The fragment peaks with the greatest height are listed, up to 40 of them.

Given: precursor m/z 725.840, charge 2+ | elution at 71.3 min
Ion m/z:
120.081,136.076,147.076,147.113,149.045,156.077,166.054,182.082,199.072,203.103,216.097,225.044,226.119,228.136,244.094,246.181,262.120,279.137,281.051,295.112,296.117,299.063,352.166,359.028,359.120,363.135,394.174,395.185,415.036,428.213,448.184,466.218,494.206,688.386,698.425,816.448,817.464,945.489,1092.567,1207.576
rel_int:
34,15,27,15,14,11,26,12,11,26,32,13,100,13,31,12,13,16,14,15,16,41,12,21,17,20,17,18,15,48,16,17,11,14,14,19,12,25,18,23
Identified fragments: 147.113 y1 +K, 246.181 y2 +V, 688.386 y6, 816.448 y7 +Q, 945.489 y8 +E, 1092.567 y9 +F, 1207.576 y10 +D, 244.094 b2 +NE, 359.120 b3 +D, 216.097 a2, 120.081 imm F
Sequence: NEDFEQDVEVVK
Est. probability: 0.99
Modifications: none; Monoisotopic mass: 1449.6624 Da; Intensity explained: 29%; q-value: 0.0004; Protein: Fibronectin type-III domain-containing protein (LOC110437898, A0AB32TFN5); Position in protein: 1056-1067; Precursor neutral mass: 1449.665 Da; Specificity: one end was not made by the enzyme; Stretches of unproven order: N1-E2, D7-V10

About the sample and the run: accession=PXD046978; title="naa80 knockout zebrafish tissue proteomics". Material from Danio rerio was analysed. Zebrafish carrying CRISPR knockout alleles of naa80, the actin N-terminal acetyltransferase, were used to test whether Naa80 acetylates actins in vivo. Skeletal muscle, heart and gut from wild-type, heterozygous and homozygous (two allele) adult fish were analysed by shotgun proteomics to read actin N-terminal acetylation status. Tissue lysis in NP-40 buffer, reduction/alkylation, protein aggregation capture on magnetic beads, trypsin/LysC digestion, C18 desalting; nanoLC 50 cm C18, 195 min gradient, Orbitrap Exploris 480 DDA Top15 HCD. Sample conditions: material: gut; genotype: wild type. Digestion protease: trypsin. Fragmentation by HCD; spectra measured on Orbitrap Exploris 480.